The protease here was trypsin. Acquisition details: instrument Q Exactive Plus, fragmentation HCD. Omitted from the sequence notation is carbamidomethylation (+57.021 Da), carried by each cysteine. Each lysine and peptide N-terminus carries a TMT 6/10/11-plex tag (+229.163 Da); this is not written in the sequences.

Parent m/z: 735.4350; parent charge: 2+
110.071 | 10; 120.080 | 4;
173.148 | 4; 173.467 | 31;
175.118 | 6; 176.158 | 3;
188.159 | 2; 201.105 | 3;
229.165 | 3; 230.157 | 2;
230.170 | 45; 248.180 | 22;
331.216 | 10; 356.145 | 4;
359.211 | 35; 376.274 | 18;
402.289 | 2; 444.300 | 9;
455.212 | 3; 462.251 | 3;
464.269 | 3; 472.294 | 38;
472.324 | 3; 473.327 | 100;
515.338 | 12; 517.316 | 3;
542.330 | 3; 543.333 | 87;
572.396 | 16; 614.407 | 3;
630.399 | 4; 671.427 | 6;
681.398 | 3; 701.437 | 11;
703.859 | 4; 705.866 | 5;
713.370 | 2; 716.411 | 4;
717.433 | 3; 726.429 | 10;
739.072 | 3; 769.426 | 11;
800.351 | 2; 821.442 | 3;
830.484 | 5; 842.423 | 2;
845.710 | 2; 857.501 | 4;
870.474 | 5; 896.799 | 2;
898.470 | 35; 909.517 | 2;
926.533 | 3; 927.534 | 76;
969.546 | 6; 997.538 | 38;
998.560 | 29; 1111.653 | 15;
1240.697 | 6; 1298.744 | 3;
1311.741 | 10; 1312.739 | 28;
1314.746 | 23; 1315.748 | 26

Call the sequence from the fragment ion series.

Precursor m/z 735.4350 at 2+ works out to 1468.855 Da neutral mass.

y ions, from the C-terminus, starting at water plus a proton (19.018):
y1 376.274: +357.256 = K(+229.16)
y2 473.327: +97.053 = P
y3 572.396: +99.069 = V
y4 701.437: +129.041 = E
y5 830.484: +129.047 = E
y6 927.534: +97.050 = P
y8 1111.653: +184.119 = a gap (could be A + L/I, in either order)
Delta (MH+ - last y): 358.21 = E with the terminal +229.16

The b series goes from the N-terminus, and its starting value is a proton (1.007):
b1 359.211: +358.204 = E with the terminal +229.16
b2 472.294: +113.083 = L/I
b3 543.333: +71.039 = A
b5 769.426: +226.093 = a gap (could be E + P, in either order)
b6 898.470: +129.044 = E
b7 997.538: +99.068 = V
Whole peptide (MH+, less water) minus the last b ion: 454.31 = a gap (could be K(+229.16) + P, in either order)

It matches ELAPEEVPK, which is 1468.854 Da by calculation. Note that the steps do not separate L from I.

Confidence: 0.99
Interpreted peaks: 376.274 y1 | 473.327 y2 | 572.396 y3 | 701.437 y4 | 830.484 y5 | 927.534 y6 | 464.269 y6^2+ | 1111.653 y8 | 359.211 b1 | 472.294 b2 | 543.333 b3 | 769.426 b5 | 898.470 b6 | 997.538 b7 | 909.517 y6-H2O | 331.216 a1 | 444.300 a2 | 515.338 a3 | 870.474 a6 | 969.546 a7 | 726.429 parent-H2O^2+ | 356.145 internal PEE | 455.212 internal PEEV | 230.170 cleaved tag